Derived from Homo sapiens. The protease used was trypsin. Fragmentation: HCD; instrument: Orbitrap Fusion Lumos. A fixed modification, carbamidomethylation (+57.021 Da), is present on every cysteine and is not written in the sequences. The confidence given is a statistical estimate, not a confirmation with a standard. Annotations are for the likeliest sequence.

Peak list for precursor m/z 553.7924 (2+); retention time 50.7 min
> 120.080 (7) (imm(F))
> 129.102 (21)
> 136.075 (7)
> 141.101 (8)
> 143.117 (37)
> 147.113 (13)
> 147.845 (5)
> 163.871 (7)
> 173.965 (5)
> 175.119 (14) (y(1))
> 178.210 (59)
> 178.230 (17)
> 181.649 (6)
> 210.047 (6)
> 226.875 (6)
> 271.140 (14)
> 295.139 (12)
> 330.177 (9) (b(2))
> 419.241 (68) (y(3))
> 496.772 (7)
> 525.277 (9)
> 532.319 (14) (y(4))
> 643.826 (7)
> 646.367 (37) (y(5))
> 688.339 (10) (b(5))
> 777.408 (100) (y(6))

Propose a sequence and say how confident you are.
1) SK[+114.0429]MNIPFR 0.99

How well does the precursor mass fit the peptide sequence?
The theoretical value, m/z 553.7924, yields a relative error of 0.0 ppm.